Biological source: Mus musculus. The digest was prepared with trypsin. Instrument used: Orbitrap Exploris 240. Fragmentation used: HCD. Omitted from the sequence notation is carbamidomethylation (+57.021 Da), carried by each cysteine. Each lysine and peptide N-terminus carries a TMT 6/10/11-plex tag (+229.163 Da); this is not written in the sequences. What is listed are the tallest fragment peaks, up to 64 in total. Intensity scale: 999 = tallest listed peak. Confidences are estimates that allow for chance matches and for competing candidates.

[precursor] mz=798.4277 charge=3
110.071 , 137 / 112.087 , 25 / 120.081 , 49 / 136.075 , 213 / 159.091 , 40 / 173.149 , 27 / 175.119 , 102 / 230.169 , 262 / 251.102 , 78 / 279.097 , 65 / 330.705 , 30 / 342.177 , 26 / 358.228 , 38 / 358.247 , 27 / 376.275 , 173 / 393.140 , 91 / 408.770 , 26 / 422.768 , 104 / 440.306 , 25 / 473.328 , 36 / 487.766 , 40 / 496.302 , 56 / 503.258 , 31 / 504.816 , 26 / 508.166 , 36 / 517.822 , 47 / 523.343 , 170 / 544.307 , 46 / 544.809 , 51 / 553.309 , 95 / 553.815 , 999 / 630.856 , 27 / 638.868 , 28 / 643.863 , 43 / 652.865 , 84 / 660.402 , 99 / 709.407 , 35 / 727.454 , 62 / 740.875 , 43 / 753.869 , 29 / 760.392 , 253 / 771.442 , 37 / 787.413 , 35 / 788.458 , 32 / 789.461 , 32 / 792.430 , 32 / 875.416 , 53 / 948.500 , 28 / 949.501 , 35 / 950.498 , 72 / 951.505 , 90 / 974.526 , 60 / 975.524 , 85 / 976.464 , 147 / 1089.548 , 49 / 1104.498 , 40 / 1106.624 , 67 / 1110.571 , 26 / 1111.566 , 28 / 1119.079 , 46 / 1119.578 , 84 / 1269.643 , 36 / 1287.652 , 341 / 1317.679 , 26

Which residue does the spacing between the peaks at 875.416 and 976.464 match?
The gap amounts to 101.048; the matching residue is threonine (T) at residue mass 101.048.

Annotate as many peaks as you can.
b_5++ 553.815
y_13 1287.652
tag ion 230.169
y_8 760.392
y_10 976.464
b_3++ 422.768
y_1 175.119
b_7++ 652.865
b_5 1106.624
b_4++ 496.302
y_9 875.416
b_5-H2O++ 544.809
y_11 1089.548
imm F 120.081
b_7-H2O++ 643.863
b_1 358.228
y_13-H2O 1269.643
b_8++ 709.407
precursor-H2O+++ 792.430
y_5 503.258
b_2++ 358.247
y_3-NH3 342.177
imm R-NH3 112.087

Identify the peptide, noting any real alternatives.
QKEFDPTITDGSLSGPSR
Conf.: high, 99%

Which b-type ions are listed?
b1, b2, b3, b4, b5, b7 and b8.

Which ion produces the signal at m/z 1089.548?
m/z 1089.548: y_11, the last 11 residues (ITDGSLSGPSR), charge 1+.

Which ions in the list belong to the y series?
y1, y5, y8, y9, y10, y11 and y13.